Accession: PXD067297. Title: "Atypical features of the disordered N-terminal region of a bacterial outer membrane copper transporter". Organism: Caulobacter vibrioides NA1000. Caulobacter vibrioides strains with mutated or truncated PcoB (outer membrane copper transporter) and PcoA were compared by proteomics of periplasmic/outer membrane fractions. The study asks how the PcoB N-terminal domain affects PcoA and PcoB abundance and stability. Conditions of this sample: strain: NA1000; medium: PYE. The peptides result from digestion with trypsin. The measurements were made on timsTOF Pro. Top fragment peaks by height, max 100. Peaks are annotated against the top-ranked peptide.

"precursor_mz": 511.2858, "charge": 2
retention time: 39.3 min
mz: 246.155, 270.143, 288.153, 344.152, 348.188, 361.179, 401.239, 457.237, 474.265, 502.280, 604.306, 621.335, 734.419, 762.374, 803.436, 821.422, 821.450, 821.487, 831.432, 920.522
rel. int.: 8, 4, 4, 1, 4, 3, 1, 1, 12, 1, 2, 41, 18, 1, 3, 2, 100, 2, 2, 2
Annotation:
246.155	y2 +AR
361.179	y3 +D
474.265	y4 +L
621.335	y5 +F
734.419	y6 +L
821.450	y7 +S
920.522	y8 +V
288.153	b3 +TVS
401.239	b4 +L
344.152	y3-NH3
457.237	y4-NH3
604.306	y5-NH3
803.436	y7-H2O
270.143	b3-H2O
502.280	precursor-H2O++
Putative peptide: TVSLFLDAR
Probability: 99%
Other contenders: none close
Modifications: none
Theoretical neutral mass: 1020.5604 Da
Mass error: -3.3 ppm
Matched intensity: 95%
Bond coverage: 7 of 8
From protein: TonB dependent receptor (CCNA_03615, A0A0H3CDK2)
Protein positions: 638-646
Species: Caulobacter vibrioides
Precursor neutral mass: 1020.557 Da
Cleavage: one end was not made by the enzyme
Order not fixed by the main ion series: A8-R9